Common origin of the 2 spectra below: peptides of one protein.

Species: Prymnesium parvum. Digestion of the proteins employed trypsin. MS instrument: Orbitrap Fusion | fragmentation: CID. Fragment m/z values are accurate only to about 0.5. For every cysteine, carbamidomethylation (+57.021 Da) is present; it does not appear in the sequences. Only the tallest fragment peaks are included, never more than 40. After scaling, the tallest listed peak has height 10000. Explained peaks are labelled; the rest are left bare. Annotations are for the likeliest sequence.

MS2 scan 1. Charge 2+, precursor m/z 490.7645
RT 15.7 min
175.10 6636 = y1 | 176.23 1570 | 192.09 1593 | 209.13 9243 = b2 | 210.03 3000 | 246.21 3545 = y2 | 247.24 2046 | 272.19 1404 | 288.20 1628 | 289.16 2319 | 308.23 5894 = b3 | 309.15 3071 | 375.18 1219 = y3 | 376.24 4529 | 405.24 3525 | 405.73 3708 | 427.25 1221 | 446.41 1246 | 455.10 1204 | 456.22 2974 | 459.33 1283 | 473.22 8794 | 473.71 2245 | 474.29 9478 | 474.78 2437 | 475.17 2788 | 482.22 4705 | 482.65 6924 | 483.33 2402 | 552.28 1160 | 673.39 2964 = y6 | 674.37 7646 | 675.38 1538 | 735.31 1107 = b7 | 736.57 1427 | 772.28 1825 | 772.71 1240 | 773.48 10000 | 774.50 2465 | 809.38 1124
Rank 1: AHVANLEAR
P(correct): 99%

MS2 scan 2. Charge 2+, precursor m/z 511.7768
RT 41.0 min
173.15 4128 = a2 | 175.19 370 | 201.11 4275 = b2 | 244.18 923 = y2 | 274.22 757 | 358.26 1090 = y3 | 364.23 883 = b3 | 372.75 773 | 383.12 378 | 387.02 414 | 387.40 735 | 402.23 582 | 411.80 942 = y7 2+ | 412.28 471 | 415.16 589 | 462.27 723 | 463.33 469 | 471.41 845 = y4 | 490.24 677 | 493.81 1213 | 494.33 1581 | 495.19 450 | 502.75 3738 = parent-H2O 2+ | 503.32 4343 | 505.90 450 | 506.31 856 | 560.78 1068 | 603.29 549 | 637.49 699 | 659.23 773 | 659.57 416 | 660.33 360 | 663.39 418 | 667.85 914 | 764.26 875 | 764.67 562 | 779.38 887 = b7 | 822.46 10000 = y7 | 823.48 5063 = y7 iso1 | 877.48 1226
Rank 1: TVYSTLNPK
P(correct): 99%

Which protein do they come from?
Uncharacterized protein (AB1Y20_001598, A0AB34K876).